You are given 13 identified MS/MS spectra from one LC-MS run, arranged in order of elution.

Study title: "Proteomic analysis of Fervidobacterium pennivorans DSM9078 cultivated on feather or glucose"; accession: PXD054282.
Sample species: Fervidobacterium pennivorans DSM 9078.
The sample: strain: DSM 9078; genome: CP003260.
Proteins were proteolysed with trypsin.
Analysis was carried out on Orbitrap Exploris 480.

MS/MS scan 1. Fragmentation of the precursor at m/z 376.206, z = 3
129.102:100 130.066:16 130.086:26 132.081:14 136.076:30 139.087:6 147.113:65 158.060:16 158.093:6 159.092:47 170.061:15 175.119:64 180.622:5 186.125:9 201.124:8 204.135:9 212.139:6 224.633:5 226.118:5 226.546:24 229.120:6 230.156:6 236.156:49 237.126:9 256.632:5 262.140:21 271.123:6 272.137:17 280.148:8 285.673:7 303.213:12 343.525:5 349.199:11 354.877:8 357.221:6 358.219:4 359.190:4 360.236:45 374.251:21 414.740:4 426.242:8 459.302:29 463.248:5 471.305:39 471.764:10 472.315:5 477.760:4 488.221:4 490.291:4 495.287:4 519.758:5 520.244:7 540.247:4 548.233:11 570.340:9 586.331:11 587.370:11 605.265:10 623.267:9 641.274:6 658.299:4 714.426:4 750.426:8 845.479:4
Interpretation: M[Oxidation]KTYQVGKR, probability 0.99
Bond coverage: 8 of 8
Organism: Fervidobacterium pennivorans
Stretches of unproven order: none
Fragment assignments: {"immonium Y": 136.076, "y1-17": 158.093, "y1": 175.119, "y3^2": 180.622, "b2-64": 212.139, "y4^2": 230.156, "y5-17^2": 285.673, "y2": 303.213, "y3": 360.236, "y7^2": 426.242, "y4": 459.302, "y8^2": 490.291, "b4": 540.247, "y5-17": 570.340, "y5": 587.370, "y6": 750.426}

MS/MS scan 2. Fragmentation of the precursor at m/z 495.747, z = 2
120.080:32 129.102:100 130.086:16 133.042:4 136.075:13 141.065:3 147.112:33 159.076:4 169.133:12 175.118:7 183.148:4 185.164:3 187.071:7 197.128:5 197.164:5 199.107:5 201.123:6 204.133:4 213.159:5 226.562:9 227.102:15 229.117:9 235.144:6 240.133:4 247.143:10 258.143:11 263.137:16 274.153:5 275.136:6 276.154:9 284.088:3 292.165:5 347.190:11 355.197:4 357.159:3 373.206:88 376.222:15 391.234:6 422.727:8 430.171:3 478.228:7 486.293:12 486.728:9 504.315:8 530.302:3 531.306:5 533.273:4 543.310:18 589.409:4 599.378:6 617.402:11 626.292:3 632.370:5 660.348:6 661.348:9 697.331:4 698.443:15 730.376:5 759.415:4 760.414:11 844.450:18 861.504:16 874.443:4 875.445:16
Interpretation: QGDFPVAEK, probability 0.99
Bond coverage: 4 of 8
Organism: Fervidobacterium pennivorans
Stretches of unproven order: Q1-F4, P5-V6
Fragment assignments: {"immonium F": 120.080, "y1-18": 129.102, "y1-17": 130.086, "y1": 147.112, "y2-18": 258.143, "y2": 276.154, "b3-17": 284.088, "y3": 347.190, "b4-18": 430.171, "y5": 543.310, "b6-18": 626.292, "b7-18": 697.331}
Probably co-isolated: KYVIIPEK [z=2] - b2 292.165, y3 373.206, b3 391.234, y4 486.293, b4 504.315, y5 599.378, b5 617.402, y6 698.443, y7 861.504

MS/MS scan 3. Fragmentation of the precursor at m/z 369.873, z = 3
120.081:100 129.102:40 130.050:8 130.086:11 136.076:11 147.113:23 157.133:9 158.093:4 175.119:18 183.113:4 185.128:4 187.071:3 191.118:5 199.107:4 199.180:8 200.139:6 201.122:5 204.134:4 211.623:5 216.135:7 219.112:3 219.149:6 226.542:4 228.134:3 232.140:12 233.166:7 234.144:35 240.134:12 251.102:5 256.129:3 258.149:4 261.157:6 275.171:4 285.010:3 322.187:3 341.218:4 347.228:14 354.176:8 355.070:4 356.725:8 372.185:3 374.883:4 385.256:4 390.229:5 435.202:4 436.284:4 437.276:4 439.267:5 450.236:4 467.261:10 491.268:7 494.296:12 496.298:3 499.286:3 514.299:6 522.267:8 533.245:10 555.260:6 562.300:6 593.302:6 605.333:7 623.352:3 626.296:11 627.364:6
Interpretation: EKNLEFLSK, probability 0.99
Bond coverage: 5 of 8
Organism: Fervidobacterium pennivorans
Stretches of unproven order: E1-N3, L4-E5
Fragment assignments: {"immonium F": 120.081, "y1-18": 129.102, "y1-17": 130.086, "y1": 147.113, "int. LS-18": 183.113, "int. NL-28": 200.139, "int. LS": 201.122, "y2-18": 216.135, "int. NL": 228.134, "int. FL-28": 233.166, "y2": 234.144, "b2-18": 240.134, "int. FL": 261.157, "y3": 347.228, "b3-18": 354.176, "b3": 372.185, "b4-18": 467.261, "y4": 494.296, "y5-18": 605.333}

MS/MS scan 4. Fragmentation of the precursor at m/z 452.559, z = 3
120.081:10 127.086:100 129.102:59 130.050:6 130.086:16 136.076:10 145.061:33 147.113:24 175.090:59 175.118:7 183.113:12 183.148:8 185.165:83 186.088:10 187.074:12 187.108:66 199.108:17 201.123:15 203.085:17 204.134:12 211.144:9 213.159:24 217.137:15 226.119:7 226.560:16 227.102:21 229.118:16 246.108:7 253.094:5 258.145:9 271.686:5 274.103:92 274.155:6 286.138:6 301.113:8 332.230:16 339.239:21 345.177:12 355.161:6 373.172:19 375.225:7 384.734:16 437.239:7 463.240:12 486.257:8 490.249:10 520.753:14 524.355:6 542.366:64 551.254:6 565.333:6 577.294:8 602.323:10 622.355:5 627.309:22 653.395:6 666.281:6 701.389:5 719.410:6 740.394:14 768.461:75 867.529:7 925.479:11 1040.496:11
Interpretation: AMLDGQIHDVEK, probability 0.99
Bond coverage: 8 of 11
Organism: Fervidobacterium pennivorans
Stretches of unproven order: A1-M2, G5-Q6, V10-E11
Fragment assignments: {"y1-18": 129.102, "y1-17": 130.086, "y1": 147.113, "a2": 175.090, "b2": 203.085, "y2-18": 258.145, "y3": 375.225, "y8^2": 463.240, "y4": 490.249, "y9^2": 520.753, "y10^2": 577.294, "y5": 627.309, "y6": 740.394, "y8": 925.479, "y9": 1040.496}
Probably co-isolated: IVSGEVPEPLKGK [z=3] - y2 204.134, b2 213.159, y3 332.230, b5 486.257, y5 542.366, y7 768.461, y8 867.529

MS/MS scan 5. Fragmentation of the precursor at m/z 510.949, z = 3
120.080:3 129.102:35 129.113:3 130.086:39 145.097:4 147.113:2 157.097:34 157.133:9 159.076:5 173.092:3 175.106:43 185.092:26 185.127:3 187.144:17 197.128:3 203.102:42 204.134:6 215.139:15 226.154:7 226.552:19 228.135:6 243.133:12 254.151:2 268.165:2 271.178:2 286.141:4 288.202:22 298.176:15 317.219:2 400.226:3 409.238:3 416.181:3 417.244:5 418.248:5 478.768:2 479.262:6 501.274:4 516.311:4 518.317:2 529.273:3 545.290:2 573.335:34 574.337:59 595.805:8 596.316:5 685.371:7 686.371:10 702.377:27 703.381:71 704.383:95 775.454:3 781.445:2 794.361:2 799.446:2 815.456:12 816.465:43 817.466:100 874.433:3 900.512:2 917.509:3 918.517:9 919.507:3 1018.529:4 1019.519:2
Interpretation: GVAITANEAC[Carbamidomethyl]KVLGK, probability 0.99
Bond coverage: 9 of 14
Organism: Fervidobacterium pennivorans
Stretches of unproven order: G1-V2, N7-E8, A9-V12
Fragment assignments: {"a2": 129.102, "y1-17": 130.086, "y1": 147.113, "b2": 157.097, "y2": 204.134, "b3": 228.135, "y3": 317.219, "y10^2": 545.290, "y11^2": 595.805, "y7": 775.454, "y9": 1018.529}

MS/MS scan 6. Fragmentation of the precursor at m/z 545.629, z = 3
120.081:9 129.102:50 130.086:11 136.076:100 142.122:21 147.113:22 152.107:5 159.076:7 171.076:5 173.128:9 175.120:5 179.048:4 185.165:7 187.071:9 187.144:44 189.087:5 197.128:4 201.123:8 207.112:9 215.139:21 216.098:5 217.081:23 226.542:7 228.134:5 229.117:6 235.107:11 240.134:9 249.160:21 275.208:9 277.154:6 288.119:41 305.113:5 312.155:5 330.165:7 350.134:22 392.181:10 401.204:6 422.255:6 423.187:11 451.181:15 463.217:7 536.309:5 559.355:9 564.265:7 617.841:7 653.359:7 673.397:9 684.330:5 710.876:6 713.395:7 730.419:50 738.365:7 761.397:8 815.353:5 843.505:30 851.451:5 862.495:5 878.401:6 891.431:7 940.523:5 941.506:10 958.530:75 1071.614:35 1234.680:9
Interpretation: ITDAYIDLGNGNLKK, probability 0.99
Bond coverage: 12 of 14
Organism: Fervidobacterium pennivorans
Stretches of unproven order: G11-L13
Fragment assignments: {"y1-18": 129.102, "y1-17": 130.086, "immonium Y": 136.076, "y1": 147.113, "int. DA-28": 159.076, "int. DA": 187.071, "a2": 187.144, "int. TD-28": 189.087, "b2-18": 197.128, "int. ID-28": 201.123, "int. AY-28": 207.112, "b2": 215.139, "int. TD": 217.081, "int. NL": 228.134, "int. ID": 229.117, "int. AY": 235.107, "int. YI-28": 249.160, "y2": 275.208, "int. YI": 277.154, "int. TDA": 288.119, "b3-18": 312.155, "b3": 330.165, "int. DAY": 350.134, "int. YID": 392.181, "b4": 401.204, "y8^2": 422.255, "int. TDAY": 451.181, "int. DAYI": 463.217, "y10^2": 536.309, "y5": 559.355, "b5": 564.265, "y11^2": 617.841, "y12^2": 653.359, "y6": 673.397, "y13^2": 710.876, "y7-17": 713.395, "y7": 730.419, "y14^2": 761.397, "y8": 843.505, "y9-18": 940.523, "y9-17": 941.506, "y9": 958.530, "y10": 1071.614, "y11": 1234.680}

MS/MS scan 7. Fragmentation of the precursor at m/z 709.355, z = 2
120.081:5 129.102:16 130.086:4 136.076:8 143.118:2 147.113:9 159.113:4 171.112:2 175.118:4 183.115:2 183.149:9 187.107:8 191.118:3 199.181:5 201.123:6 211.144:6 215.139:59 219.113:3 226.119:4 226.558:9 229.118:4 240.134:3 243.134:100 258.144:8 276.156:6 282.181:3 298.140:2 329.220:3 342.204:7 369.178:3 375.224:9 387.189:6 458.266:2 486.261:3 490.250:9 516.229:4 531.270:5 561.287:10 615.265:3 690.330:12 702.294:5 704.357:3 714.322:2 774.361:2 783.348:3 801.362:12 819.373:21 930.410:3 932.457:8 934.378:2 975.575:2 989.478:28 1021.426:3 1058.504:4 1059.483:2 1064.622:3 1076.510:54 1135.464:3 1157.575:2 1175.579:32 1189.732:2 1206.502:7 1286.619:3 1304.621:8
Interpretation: IEVSGLEEADVEK, probability 0.99
Bond coverage: 12 of 12
Organism: Fervidobacterium pennivorans
Stretches of unproven order: none
Fragment assignments: {"y1-18": 129.102, "y1-17": 130.086, "int. GL-28": 143.118, "y1": 147.113, "int. VS-28": 159.113, "int. GL": 171.112, "int. VS": 187.107, "int. EV-28": 201.123, "a2": 215.139, "int. EV": 229.118, "b2": 243.134, "y2-18": 258.144, "y2": 276.156, "b3": 342.204, "y3": 375.224, "int. SGLE": 387.189, "b5": 486.261, "y4": 490.250, "y5": 561.287, "y6": 690.330, "y7-18": 801.362, "y7": 819.373, "y8": 932.457, "y9": 989.478, "y10-18": 1058.504, "y10-17": 1059.483, "y10": 1076.510, "y11-18": 1157.575, "y11": 1175.579, "y12-18": 1286.619, "y12": 1304.621}

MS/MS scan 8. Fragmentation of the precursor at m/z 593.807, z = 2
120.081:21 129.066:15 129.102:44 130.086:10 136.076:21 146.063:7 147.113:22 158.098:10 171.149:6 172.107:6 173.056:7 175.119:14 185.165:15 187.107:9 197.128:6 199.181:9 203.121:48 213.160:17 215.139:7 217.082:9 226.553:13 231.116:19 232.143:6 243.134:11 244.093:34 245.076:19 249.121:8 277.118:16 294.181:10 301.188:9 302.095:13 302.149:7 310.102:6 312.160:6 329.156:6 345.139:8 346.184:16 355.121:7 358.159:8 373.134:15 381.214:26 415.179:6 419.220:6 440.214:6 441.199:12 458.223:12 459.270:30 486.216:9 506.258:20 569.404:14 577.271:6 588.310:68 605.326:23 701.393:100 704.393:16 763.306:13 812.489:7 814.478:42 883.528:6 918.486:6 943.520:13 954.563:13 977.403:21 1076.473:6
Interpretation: AGDELLEINGR, probability 0.99
Bond coverage: 9 of 10
Organism: Fervidobacterium pennivorans
Stretches of unproven order: A1-G2
Fragment assignments: {"b2": 129.066, "y1": 175.119, "y2": 232.143, "b3": 244.093, "int. GDE": 302.095, "y3-17": 329.156, "a4": 345.139, "y3": 346.184, "b4-18": 355.121, "int. DEL": 358.159, "b4": 373.134, "int. GDEL": 415.179, "a5": 458.223, "y4": 459.270, "b5": 486.216, "y5": 588.310, "y6": 701.393, "y7": 814.478, "y8": 943.520}

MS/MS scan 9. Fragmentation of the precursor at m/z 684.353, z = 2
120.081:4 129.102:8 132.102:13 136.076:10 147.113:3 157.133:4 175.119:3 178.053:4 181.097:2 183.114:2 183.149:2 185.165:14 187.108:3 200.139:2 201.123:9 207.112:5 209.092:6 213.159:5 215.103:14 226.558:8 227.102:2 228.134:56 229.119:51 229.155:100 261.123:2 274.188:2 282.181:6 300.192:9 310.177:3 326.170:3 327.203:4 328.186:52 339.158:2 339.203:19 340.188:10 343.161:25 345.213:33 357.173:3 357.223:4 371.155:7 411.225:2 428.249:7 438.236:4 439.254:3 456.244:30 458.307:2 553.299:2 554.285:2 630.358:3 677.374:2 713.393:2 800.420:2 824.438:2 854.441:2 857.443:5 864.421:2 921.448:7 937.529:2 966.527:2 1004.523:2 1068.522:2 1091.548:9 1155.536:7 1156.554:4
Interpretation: VISFGSM[Oxidation]GDVLAR, probability 0.90
Bond coverage: 7 of 12
Organism: Fervidobacterium pennivorans
Stretches of unproven order: V1-I2, S6-M7, G8-D9, V10-A12
Fragment assignments: {"immonium F": 120.081, "y1": 175.119, "a2": 185.165, "b2": 213.159, "b3-18": 282.181, "b3": 300.192, "y4": 458.307, "y6": 630.358, "y7-64": 713.393, "y8-64": 800.420, "y9-64": 857.443, "y8": 864.421, "y9": 921.448, "y10": 1068.522, "y11-64": 1091.548, "y11": 1155.536}

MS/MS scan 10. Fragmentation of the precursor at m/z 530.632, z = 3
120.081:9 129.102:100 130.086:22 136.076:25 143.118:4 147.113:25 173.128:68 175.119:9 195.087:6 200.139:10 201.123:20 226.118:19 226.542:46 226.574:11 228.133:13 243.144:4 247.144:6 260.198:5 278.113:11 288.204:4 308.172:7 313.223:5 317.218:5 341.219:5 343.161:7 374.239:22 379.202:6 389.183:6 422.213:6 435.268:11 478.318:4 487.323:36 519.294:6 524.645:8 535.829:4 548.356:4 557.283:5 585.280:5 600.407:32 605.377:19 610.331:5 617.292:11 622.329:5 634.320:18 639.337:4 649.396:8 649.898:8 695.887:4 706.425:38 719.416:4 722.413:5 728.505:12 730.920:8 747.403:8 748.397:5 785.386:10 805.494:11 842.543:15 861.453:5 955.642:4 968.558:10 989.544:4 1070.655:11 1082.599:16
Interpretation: TVLGHNYVTGLFLR, probability 0.99
Bond coverage: 11 of 13
Organism: Fervidobacterium pennivorans
Stretches of unproven order: T1-V2, L3-G4
Fragment assignments: {"immonium F": 120.081, "immonium Y": 136.076, "a2": 173.128, "y1": 175.119, "b2": 201.123, "y2": 288.204, "int. LGH": 308.172, "int. LGHN": 422.213, "y3": 435.268, "y4": 548.356, "y5": 605.377, "y10^2": 610.331, "b6": 622.329, "y6": 706.425, "b7": 785.386, "y7": 805.494, "y8": 968.558, "y9": 1082.599}
Probably co-isolated: KYNLDINKLLGGLK [z=3] - y1 147.113, y2 260.198, y3 317.218, y4 374.239, y5 487.323, b4 519.294, y6 600.407, b5 634.320, y7 728.505, b6 747.403, y8 842.543, b8 989.544, y10 1070.655

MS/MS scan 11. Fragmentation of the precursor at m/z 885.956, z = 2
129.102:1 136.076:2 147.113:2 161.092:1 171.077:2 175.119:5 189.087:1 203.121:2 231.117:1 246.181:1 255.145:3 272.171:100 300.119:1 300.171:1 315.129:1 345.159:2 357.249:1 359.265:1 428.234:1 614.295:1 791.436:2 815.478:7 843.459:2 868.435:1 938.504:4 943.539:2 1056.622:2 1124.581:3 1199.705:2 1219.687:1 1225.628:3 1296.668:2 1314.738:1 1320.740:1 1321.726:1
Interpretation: ESYATYLQPPLYGLR, probability 0.90
Bond coverage: 6 of 14
Organism: Fervidobacterium pennivorans
Stretches of unproven order: E1-A4, P9-L14
Fragment assignments: {"immonium Y": 136.076, "y1": 175.119, "a2": 189.087, "y7": 815.478, "y8": 943.539, "y9": 1056.622, "y10": 1219.687, "y11": 1320.740}

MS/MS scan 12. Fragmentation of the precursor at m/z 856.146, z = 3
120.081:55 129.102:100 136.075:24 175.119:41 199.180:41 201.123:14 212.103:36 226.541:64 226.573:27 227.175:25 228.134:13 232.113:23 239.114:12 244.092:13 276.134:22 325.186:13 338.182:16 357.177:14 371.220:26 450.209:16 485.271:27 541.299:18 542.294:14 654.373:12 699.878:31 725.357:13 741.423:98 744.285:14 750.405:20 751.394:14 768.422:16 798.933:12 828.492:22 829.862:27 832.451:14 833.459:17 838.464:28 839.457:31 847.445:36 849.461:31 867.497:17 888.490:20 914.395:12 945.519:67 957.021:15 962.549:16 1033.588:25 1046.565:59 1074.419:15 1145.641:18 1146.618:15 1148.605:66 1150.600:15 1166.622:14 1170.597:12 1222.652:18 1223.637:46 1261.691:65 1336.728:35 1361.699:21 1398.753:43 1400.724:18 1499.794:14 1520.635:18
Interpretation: LLADAGIPVKQVSEVTGFPEILGGR, probability 0.90
Bond coverage: 10 of 24
Organism: Fervidobacterium pennivorans
Stretches of unproven order: A3-G6, P8-V12, S13-E14, P19-G24
Fragment assignments: {"immonium F": 120.081, "y1": 175.119, "a2": 199.180, "b2": 227.175, "int. LGG": 228.134, "int. DAG": 244.092, "int. DAGI": 357.177, "y7^2": 371.220, "b6": 541.299, "b7": 654.373, "y7": 741.423, "y8": 888.490, "y9": 945.519, "y18^2": 957.021, "y10": 1046.565, "y11": 1145.641, "y13": 1361.699}

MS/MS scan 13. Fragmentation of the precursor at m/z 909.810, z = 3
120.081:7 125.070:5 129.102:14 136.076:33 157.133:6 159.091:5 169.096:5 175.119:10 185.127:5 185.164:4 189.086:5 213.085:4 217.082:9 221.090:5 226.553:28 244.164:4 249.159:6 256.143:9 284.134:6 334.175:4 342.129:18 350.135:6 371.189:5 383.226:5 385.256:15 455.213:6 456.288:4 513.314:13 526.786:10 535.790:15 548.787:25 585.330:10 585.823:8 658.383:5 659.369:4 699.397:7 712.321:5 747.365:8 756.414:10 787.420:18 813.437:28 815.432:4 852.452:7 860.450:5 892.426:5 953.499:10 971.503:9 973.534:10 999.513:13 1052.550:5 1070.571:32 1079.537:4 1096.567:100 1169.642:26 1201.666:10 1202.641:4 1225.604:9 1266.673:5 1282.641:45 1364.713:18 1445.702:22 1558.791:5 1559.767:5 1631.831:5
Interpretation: SELSKIEPSVVLYGEPWGGWGAPIR, probability 0.99
Bond coverage: 18 of 24
Organism: Fervidobacterium pennivorans
Stretches of unproven order: S1-E2, L3-I6, P8-S9, P23-I24
Fragment assignments: {"immonium Y": 136.076, "immonium W": 159.091, "int. AP": 169.096, "y1": 175.119, "a2": 189.086, "b2": 217.082, "int. YG": 221.090, "int. LYG": 334.175, "int. YGE": 350.135, "int. PSVV": 383.226, "y3": 385.256, "y4": 456.288, "y5": 513.314, "b10-18^2": 526.786, "b10^2": 535.790, "y10^2": 548.787, "b11^2": 585.330, "b6": 658.383, "y6": 699.397, "y7": 756.414, "b7": 787.420, "y8": 813.437, "b9-18": 953.499, "b9": 971.503, "y9": 999.513, "b10-18": 1052.550, "b10": 1070.571, "y10-17": 1079.537, "y10": 1096.567, "b11": 1169.642, "y11": 1225.604, "y12": 1282.641, "y13": 1445.702, "y14": 1558.791}